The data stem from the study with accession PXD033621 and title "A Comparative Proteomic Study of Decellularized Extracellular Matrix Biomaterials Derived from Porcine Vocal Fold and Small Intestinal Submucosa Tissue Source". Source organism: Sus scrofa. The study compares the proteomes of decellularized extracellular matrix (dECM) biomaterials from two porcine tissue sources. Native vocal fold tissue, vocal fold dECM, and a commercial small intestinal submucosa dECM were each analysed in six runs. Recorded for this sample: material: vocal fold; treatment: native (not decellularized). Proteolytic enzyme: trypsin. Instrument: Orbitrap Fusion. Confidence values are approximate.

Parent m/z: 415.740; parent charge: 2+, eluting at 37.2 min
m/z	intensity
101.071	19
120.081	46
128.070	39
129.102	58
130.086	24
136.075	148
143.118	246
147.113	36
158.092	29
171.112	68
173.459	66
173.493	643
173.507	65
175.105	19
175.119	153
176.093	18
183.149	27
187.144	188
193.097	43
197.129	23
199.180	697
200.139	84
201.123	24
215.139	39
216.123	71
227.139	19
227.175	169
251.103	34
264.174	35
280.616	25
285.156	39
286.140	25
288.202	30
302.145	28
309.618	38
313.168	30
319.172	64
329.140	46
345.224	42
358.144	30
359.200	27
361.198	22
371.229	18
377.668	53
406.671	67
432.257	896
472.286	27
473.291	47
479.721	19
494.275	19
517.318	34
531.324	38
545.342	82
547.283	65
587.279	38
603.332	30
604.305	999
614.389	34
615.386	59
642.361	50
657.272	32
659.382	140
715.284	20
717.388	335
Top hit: ILGDLGSR 99%
Elemental formula: C35H63N11O12
Theoretical neutral mass: 829.4658 Da
Cleavages seen: 6 of 7
Residues the ladder does not order: G6-S7
Identified fragments:
143.118 int(LG-28)
158.092 y1-17
171.112 int(LG)
175.119 y1
199.180 a2
227.175 b2
286.140 int(LGD)
302.145 y3-17
319.172 y3
359.200 y7^2
432.257 y4
547.283 y5
587.279 y6-17
604.305 y6
717.388 y7